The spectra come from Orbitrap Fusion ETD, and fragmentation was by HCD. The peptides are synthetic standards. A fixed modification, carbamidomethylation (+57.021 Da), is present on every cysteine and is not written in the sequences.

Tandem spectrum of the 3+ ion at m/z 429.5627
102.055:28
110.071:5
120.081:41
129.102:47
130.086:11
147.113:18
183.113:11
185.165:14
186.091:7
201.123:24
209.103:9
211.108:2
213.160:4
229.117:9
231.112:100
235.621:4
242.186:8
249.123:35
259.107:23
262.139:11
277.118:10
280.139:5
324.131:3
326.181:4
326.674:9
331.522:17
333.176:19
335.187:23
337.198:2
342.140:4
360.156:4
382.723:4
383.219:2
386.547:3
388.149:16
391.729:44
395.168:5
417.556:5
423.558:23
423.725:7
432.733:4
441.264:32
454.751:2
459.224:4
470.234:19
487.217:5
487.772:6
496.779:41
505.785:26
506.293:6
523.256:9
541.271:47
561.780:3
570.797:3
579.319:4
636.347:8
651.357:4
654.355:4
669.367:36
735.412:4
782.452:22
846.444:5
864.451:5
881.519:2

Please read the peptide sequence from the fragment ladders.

The precursor ion (m/z 429.5627, charge 3+) has a neutral mass of 1285.666 Da.

y series read C-terminus first; origin at water plus a proton (19.018):
y1 147.113: +128.095 = K
y2 262.139: +115.026 = D
y3 333.176: +71.037 = A
y4 470.234: +137.058 = H
y5 541.271: +71.037 = A
y6 669.367: +128.096 = K
y7 782.452: +113.085 = L/I
y8 881.519: +99.067 = V
Remaining mass between the last y ion and MH+: 405.15 = a stretch that the mass alone does not identify

From these steps alone: [405.15]VLKAHADK. L = Leu or Ile.

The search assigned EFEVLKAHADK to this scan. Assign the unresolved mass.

EFE weighs 405.154, for the gap of 405.15.
The peptide's calculated mass is 1285.667 Da.

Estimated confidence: 99%
Ions assigned:
a1	102.055
imm(H)	110.071
imm(F)	120.081
y1-H2O	129.102
y1-NH3	130.086
y1	147.113
VL-CO internal	185.165
EV-CO internal	201.123
AH internal	209.103
EV-H2O internal	211.108
VL internal	213.160
EV internal	229.117
y4 2+	235.621
LK internal	242.186
a2	249.123
b2-H2O	259.107
y2	262.139
b2	277.118
AHA internal	280.139
HAD internal	324.131
y6-H2O 2+	326.181
y6-NH3 2+	326.674
y3	333.176
y6 2+	335.187
KAH internal	337.198
y7-H2O 2+	382.723
y7-NH3 2+	383.219
y10 3+	386.547
b3-H2O	388.149
y7 2+	391.729
AHAD internal	395.168
parent-H2O 3+	423.558
y8 2+	441.264
y4	470.234
b4-H2O	487.217
y9-H2O 2+	496.779
y9 2+	505.785
y9 2+ iso1	506.293
y5	541.271
b10-H2O 2+	561.780
y10 2+	579.319
y6-H2O	651.357
y6	669.367
y7	782.452
y8	881.519